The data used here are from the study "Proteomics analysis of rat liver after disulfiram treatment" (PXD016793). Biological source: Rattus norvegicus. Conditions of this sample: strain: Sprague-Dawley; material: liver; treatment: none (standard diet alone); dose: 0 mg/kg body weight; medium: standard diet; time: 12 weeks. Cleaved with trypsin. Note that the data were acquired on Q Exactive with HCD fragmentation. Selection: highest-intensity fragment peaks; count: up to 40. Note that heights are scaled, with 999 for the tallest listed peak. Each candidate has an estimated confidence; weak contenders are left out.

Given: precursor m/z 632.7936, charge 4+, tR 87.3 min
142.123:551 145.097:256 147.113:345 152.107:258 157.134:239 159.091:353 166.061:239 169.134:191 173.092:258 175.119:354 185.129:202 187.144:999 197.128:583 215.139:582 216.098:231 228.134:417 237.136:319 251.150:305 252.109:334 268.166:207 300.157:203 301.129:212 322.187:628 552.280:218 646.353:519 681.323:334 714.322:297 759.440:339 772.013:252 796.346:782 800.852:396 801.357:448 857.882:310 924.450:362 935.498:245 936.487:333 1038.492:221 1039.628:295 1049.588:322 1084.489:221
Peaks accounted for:
mz,ion
145.10,internal TA-CO
157.13,internal AL-CO
173.09,internal TA
175.12,y1
185.13,internal AL
187.14,a2
197.13,b2-H2O
215.14,b2
252.11,internal HN
268.17,b3-H2O
300.16,internal ALD
301.13,internal YH
322.19,y2
552.28,y4
681.32,y5
714.32,b13-NH3++
772.01,y19+++
796.35,y6
800.85,y13++
801.36,y13++ iso1
857.88,y14++
924.45,y7
1084.49,y8
Top candidate: LTALDYHNPTGFNC(+57.02)KDETEFR (99%)
Elemental formula: C110H162N30O37S
Bonds covered: 10 of 20
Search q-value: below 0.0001
Measured neutral mass: 2527.145 Da